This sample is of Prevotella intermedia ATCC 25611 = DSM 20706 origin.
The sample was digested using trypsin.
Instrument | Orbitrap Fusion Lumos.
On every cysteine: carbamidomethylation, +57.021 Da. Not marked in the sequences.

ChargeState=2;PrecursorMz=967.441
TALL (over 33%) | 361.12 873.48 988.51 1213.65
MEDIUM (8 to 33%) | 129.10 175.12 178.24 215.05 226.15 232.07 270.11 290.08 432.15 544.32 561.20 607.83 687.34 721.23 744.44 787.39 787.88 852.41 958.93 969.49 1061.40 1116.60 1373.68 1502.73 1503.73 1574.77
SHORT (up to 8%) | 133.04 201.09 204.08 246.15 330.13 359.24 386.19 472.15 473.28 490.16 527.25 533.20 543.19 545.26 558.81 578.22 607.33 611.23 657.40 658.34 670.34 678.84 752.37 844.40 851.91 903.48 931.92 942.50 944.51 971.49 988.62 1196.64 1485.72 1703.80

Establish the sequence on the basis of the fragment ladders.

The 2+ precursor at m/z 967.441 corresponds to a neutral mass of 1932.867 Da.

y-ion ladder, read starting at the C-terminus, from H2O plus a proton (19.018):
y1 175.12: +156.10 = R
y2 246.15: +71.03 = A
y3 359.24: +113.09 = L/I
y4 473.28: +114.04 = N
y5 544.32: +71.04 = A
y6 657.40: +113.08 = L/I
y7 744.44: +87.04 = S
y8 873.48: +129.04 = E
y9 988.51: +115.03 = maybe D
y10 1116.60: +128.09 = K
y11 1213.65: +97.05 = P
y12 1373.68: +160.03 = C(+57.02)
y13 1502.73: +129.05 = E
Final y -> MH+: 431.14 = a gap of unknown composition

b series read N-terminus first; origin at a proton (1.007):
b2 232.07: +231.06 = a gap, perhaps A + C(+57.02)
b3 361.12: +129.05 = E
b4 432.15: +71.03 = A
b5 561.20: +129.05 = E
b6 721.23: +160.03 = C(+57.02)
b ion 1061.40: +340.17 = a gap of unknown composition

Combined: {231.06}EAECPK{115.03}ESLANLAR. These steps give only the mass of each gap. L = Leu or Ile.

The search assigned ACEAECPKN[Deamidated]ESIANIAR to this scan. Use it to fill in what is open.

231.06: AC[Carbamidomethyl], 231.068 by calculation
115.03: N[Deamidated], 115.027 by calculation
Calculated mass 1932.867 Da; observed 1932.867 Da.

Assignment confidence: 99%
Assignments: 133.04 (immonium C(cam)), 175.12 (y1), 201.09 (internal-EA), 204.08 (a2), 226.15 (internal-PK), 232.07 (b2), 246.15 (y2), 290.08 (internal-CE), 330.13 (internal-EAE), 359.24 (y3), 361.12 (b3), 386.19 (internal-CPK), 432.15 (b4), 473.28 (y4), 490.16 (internal-CEAE), 533.20 (a5), 543.19 (b5-H2O), 544.32 (y5), 558.81 (y10++), 561.20 (b5), 607.33 (y11++), 607.83 (y11++ M+1), 657.40 (y6), 670.34 (internal-PKN[Deamidated]ESI), 678.84 (y12-NH3++), 687.34 (y12++), 721.23 (b6), 744.44 (y7), 787.39 (y14++), 787.88 (y14++ M+1), 851.91 (y15++), 852.41 (y15++ M+1), 873.48 (y8), 931.92 (y16++), 958.93 (parent-NH3++), 988.51 (y9), 1061.40 (b9), 1116.60 (y10), 1213.65 (y11), 1373.68 (y12), 1502.73 (y13), 1503.73 (y13 M+1)